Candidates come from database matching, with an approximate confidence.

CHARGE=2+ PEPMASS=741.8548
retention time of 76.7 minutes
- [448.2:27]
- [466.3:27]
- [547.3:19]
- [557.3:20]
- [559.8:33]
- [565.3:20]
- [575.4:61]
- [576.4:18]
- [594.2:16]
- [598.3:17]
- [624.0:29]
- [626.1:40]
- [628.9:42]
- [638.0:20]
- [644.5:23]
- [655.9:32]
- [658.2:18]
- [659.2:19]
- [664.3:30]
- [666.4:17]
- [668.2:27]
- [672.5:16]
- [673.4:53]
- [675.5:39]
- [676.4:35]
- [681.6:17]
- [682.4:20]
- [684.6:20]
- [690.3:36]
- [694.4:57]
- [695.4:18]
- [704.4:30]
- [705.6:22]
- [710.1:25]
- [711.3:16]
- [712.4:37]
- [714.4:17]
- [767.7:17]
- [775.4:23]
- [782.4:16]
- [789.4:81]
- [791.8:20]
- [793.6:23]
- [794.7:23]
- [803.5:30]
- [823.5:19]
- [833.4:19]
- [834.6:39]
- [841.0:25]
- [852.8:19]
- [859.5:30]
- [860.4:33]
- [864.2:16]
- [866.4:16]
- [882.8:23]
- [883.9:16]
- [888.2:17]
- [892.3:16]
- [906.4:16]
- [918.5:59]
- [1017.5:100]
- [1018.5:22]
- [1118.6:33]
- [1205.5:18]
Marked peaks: 1017.5 = b9, 789.4 = b7, 918.5 = b8, 694.4 = y7, 690.3 = b6, 559.8 = b10 2+, 1118.6 = b10, 448.2 = y5-H2O, 466.3 = y5, 775.4 = y8-H2O, 1018.5 = b9 isotope, 565.3 = y6, 684.6 = y13 2+, 547.3 = y6-H2O, 695.4 = y7 isotope, 1205.5 = b11, 906.4 = y9-H2O
Top candidate: DVKESMVEVTSSAT
Assignment confidence: 99%
Alternative assignments: none in contention
Modifications: none | Formula: C60H103N15O26S | Calculated monoisotopic mass: 1481.6919 Da | Error: +2.1 ppm | Backbone bonds with an ion: 7 of 13 | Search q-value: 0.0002 | Organism: Schizosaccharomyces pombe | Measured neutral mass: 1481.695 Da

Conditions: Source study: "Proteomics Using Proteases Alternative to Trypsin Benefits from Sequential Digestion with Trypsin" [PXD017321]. The sample was sourced from Schizosaccharomyces pombe OY26. Sample details: strain: oy26; material: whole cell lysate; extract: in-gel digest with AspN. Proteins were digested with Asp-N. Instrument used: LTQ Orbitrap Elite. Fragmentation used: CID. Expect fragment mass errors of up to 0.5 m/z.